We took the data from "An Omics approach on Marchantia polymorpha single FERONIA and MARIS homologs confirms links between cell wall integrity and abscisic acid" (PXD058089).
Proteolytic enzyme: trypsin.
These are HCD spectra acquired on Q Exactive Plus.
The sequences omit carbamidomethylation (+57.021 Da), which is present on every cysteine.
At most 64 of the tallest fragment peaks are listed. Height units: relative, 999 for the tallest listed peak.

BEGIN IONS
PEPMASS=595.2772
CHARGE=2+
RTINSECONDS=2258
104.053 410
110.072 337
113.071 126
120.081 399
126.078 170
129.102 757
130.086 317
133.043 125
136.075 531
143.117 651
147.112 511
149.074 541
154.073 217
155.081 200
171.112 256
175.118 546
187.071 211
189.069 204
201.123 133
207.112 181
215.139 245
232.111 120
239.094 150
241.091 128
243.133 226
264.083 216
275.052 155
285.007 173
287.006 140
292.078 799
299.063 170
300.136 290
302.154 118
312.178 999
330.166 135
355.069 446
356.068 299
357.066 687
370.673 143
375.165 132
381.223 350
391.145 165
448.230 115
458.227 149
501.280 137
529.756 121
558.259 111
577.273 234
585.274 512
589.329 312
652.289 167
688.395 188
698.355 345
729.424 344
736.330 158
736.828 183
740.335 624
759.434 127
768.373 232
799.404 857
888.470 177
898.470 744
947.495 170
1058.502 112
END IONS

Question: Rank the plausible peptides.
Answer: MCVTLSADHR - 99%

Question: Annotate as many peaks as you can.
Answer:
m/z 312.18: y2
m/z 799.40: y7
m/z 292.08: b2
m/z 898.47: y8
m/z 175.12: y1
m/z 585.27: y5
m/z 104.05: imm M
m/z 698.36: y6
m/z 110.07: imm H
m/z 264.08: a2
m/z 391.15: b3
m/z 133.04: imm C(cam)
m/z 529.76: y9++
m/z 1058.50: y9
Likely co-fragmented peptide: LESMPESIKR [z=2] - b2 243.13, b3 330.17, b5 558.26, y6 729.42, y8 947.50